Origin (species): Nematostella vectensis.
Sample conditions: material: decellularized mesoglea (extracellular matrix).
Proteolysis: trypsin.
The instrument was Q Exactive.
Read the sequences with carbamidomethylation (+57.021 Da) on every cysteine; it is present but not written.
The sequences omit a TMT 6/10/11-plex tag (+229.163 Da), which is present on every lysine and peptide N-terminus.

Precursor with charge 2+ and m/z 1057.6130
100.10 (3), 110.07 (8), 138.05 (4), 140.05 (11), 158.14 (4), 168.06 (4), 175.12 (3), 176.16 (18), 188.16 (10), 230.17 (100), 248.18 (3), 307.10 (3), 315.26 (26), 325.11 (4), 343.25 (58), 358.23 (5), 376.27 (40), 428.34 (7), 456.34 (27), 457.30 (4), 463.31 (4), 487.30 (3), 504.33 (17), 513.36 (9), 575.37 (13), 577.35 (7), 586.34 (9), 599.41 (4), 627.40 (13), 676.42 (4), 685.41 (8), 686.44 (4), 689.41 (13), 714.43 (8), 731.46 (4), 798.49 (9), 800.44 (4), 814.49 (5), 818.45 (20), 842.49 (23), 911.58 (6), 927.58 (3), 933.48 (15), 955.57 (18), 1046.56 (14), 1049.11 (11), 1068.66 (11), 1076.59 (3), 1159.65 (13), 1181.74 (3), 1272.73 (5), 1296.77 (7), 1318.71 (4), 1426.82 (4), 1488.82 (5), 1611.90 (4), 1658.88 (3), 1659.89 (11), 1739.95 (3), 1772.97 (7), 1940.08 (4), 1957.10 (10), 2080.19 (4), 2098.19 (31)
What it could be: {"LIGNSQIILDENAQK": 0.99}
Modified residues: only the fixed ones; Explained intensity: 69%; Bonds covered: 14 of 14; Protein: Sarcolemmal membrane-associated protein (NEMVEDRAFT_v1g87786, A7RNL7); Protein positions: 189-203; Residues whose order the peaks leave open: none
Fragment assignments:
100.10 3 ?
110.07 8 ?
138.05 4 ?
140.05 11 ?
158.14 4 ?
168.06 4 ?
175.12 3 ?
176.16 18 ?
188.16 10 ?
230.17 100 whole tag
248.18 3 ?
307.10 3 ?
315.26 26 a1
325.11 4 ?
343.25 58 b1
358.23 5 ?
376.27 40 y1
428.34 7 a2
456.34 27 b2
457.30 4 ?
463.31 4 ?
487.30 3 y2-17
504.33 17 y2
513.36 9 b3
575.37 13 y3
577.35 7 ?
586.34 9 ?
599.41 4 a4
627.40 13 b4
676.42 4 ?
685.41 8 ?
686.44 4 a5
689.41 13 y4
714.43 8 b5
731.46 4 ?
798.49 9 ?
800.44 4 y5-18
814.49 5 a6
818.45 20 y5
842.49 23 b6
911.58 6 ?
927.58 3 a7
933.48 15 y6
955.57 18 b7
1046.56 14 y7
1049.11 11 p-17^2+
1068.66 11 b8
1076.59 3 ?
1159.65 13 y8
1181.74 3 b9
1272.73 5 y9
1296.77 7 b10
1318.71 4 ?
1426.82 4 ?
1488.82 5 ?
1611.90 4 ?
1658.88 3 y13
1659.89 11 ?
1739.95 3 ?
1772.97 7 ?
1940.08 4 ?
1957.10 10 ?
2080.19 4 ?
2098.19 31 ?